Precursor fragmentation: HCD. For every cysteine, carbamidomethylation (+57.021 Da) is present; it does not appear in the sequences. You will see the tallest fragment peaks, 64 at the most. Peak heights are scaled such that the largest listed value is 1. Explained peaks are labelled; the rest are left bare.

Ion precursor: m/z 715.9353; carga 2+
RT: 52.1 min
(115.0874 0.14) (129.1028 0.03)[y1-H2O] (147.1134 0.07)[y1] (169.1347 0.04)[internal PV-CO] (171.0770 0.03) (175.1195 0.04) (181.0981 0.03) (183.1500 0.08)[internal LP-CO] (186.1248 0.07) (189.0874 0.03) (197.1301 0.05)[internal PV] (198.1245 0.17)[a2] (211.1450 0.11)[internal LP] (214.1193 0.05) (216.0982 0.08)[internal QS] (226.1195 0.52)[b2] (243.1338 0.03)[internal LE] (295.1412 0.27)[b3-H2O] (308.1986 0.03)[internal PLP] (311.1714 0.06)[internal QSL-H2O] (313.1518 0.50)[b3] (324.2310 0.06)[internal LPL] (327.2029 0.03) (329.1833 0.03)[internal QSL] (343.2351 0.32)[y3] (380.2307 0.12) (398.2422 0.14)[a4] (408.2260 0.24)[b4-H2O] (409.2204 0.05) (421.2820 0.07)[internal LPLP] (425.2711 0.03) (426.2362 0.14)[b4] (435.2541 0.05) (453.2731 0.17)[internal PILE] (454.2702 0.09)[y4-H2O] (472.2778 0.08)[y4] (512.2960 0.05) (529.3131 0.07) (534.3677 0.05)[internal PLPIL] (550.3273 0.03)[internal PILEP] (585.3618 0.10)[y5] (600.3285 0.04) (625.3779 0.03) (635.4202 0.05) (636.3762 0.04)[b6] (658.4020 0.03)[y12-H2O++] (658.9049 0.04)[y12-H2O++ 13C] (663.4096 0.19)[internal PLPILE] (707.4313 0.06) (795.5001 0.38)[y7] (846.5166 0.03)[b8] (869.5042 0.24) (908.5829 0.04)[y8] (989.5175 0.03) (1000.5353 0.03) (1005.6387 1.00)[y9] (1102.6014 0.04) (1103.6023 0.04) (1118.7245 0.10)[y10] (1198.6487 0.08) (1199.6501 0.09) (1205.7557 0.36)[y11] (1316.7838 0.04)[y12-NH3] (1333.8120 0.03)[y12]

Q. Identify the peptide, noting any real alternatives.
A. {"PQSLPLPILEPVK": "99%"}

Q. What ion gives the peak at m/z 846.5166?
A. Ion b8 is the peak at m/z 846.5166: the first 8 residues (PQSLPLPI), charge 1+.